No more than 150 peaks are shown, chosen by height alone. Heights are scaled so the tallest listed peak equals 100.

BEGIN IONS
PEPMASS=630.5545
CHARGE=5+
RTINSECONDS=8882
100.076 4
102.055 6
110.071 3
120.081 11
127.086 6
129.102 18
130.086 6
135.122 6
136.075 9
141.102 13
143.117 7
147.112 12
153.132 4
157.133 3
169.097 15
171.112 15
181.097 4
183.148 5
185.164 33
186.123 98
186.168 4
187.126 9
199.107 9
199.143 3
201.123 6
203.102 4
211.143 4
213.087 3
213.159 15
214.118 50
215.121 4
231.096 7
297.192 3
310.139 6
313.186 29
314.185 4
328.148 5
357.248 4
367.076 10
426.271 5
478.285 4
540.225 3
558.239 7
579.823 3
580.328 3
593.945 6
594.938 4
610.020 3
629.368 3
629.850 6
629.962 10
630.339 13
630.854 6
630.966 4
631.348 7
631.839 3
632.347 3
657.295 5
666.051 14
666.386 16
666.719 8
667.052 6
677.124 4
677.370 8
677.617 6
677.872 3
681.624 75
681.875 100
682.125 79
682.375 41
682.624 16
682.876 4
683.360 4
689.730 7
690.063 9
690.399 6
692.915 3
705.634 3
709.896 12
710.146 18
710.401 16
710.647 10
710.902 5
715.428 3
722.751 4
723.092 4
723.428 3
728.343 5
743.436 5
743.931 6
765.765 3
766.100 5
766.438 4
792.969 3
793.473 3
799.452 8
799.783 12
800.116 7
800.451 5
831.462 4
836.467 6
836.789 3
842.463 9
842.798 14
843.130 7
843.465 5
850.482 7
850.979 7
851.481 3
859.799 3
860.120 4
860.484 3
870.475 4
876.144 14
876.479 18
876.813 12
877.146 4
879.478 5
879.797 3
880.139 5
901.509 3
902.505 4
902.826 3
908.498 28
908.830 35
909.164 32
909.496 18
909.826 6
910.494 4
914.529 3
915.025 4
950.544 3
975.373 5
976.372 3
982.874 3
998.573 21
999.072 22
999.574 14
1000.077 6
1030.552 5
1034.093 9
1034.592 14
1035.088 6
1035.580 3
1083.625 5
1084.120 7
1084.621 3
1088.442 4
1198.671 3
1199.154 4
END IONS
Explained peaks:
102.055	immonium E
129.102	y1-H2O+
130.086	y1-NH3+
147.112	y1+
186.123	a2+
187.126	a2+ isotope
214.118	b2+
215.121	b2+ isotope
297.192	PAK internal
310.139	PTE-H2O internal
313.186	b3+
328.148	PTE internal
357.248	y3+
426.271	b4+
558.239	PTETE internal
579.823	y10++
580.328	y10++ isotope
610.020	y16+++
666.051	y18+++
666.386	y18+++ isotope
666.719	y18+++ 2nd isotope
667.052	y18+++ 3rd isotope
689.730	y19+++
690.063	y19+++ isotope
690.399	y19+++ 2nd isotope
692.915	y12++
722.751	y20+++
723.092	y20+++ isotope
723.428	y20+++ 2nd isotope
743.436	y13++
743.931	y13++ isotope
765.765	y21+++
766.100	y21+++ isotope
766.438	y21+++ 2nd isotope
792.969	y14++
793.473	y14++ isotope
799.452	y22+++
799.783	y22+++ isotope
800.116	y22+++ 2nd isotope
800.451	y22+++ 3rd isotope
842.463	y23+++
842.798	y23+++ isotope
843.130	y23+++ 2nd isotope
843.465	y23+++ 3rd isotope
850.482	y15++
850.979	y15++ isotope
851.481	y15++ 2nd isotope
876.144	y24+++
876.479	y24+++ isotope
876.813	y24+++ 2nd isotope
877.146	y24+++ 3rd isotope
901.509	y8+
908.498	y25+++
908.830	y25+++ isotope
909.164	y25+++ 2nd isotope
909.496	y25+++ 3rd isotope
914.529	y16++
915.025	y16++ isotope
998.573	y18++
999.072	y18++ isotope
999.574	y18++ 2nd isotope
1000.077	y18++ 3rd isotope
1030.552	y9+
1034.093	y19++
1034.592	y19++ isotope
1035.088	y19++ 2nd isotope
1083.625	y20++
1084.120	y20++ isotope
1084.621	y20++ 2nd isotope
1198.671	y22++
ID: NVVLPTETEVAPAKDVTLLKETERASPIK, probability 99%
Theoretical neutral mass: 3147.7391 Da
Protein: Microtubule-associated protein 4 (MAP4, P27816)
Protein's organism: Homo sapiens

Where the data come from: The analysed material came from Homo sapiens. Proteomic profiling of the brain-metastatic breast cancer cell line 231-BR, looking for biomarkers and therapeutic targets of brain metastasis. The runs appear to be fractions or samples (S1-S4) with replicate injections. The protease here was trypsin. Frag. method: HCD.